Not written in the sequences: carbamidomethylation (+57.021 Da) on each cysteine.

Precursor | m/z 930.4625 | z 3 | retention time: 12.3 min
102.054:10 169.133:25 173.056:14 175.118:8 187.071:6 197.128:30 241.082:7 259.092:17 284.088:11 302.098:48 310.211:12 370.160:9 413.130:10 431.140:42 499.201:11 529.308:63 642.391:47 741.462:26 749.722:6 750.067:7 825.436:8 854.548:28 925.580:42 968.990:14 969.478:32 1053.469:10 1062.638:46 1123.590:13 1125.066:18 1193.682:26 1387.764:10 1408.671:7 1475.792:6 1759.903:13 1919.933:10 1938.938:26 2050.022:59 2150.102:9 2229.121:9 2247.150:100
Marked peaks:
y1 175.118
y5 529.308
y6 642.391
y7 741.462
y8 854.548
y9 925.580
y10 1062.638
y11 1193.682
y13 1387.764
y19 2050.022
b2 173.056
b3 302.098
b4 431.140
y17-NH3 1759.903
y18-NH3 1919.933
y21-NH3 2229.121
b3-H2O 284.088
b4-H2O 413.130
int. PV-CO 169.133
int. GE 187.071
int. PV 197.128
int. EE-H2O 241.082
int. EE 259.092
int. LPV 310.211
Imm-E 102.054
Candidate: DGEELPVICQSSSGHMHALVLPGVTR 99%
PTMs: only the fixed ones | Elemental formula: C118H193N35O39S2 | Calculated mass: 2788.3636 Da | Explained intensity: 69% | Observed mass: 2788.366 Da

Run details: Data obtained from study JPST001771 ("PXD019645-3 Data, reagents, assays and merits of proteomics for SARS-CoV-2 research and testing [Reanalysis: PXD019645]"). Conditions of this sample: material: cells. Peptides were produced with trypsin as the protease. Instrument = Orbitrap Fusion Lumos.